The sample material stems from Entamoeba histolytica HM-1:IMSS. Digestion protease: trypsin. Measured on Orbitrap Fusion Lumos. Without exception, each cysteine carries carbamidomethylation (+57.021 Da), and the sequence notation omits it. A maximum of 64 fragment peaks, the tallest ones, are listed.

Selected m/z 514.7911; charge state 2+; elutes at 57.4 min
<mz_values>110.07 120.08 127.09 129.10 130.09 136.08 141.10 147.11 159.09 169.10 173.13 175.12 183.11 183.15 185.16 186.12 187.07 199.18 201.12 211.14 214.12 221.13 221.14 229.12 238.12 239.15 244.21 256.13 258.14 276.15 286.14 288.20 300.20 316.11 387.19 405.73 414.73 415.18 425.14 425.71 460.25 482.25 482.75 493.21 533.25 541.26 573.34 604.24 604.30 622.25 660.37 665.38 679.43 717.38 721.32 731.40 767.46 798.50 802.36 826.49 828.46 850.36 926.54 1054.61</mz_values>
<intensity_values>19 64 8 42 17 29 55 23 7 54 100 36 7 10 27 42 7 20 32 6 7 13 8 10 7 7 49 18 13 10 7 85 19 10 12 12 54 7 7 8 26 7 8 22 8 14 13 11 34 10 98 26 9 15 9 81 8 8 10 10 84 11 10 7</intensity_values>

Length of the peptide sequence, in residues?
Peptide length = 10 residues.

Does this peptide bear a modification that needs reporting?
The answer is no.

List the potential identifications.
SLPASIGDLR
Match confidence: high

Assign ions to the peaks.
  175.12 y1
  288.20 y2
  460.25 y4
  573.34 y5
  660.37 y6
  731.40 y7
  828.46 y8
  414.73 y8²⁺
  201.12 b2
  405.73 y8-H2O²⁺
  183.11 b2-H2O
  173.13 a2
  141.10 internal PA-CO
  169.10 internal PA
  183.15 internal LP-CO
  211.14 internal LP
  229.12 internal DL
  238.12 internal PAS-H2O
  256.13 internal PAS
  258.14 internal SIG
  286.14 internal IGD
  541.26 internal PASIGD
Likely also present: NVVRPLFLAEQEK [z=3] - y1 147.11, b2 214.12, y2 276.15, y4 533.25, y5 604.30, b6 679.43, y6 717.38, b7 826.49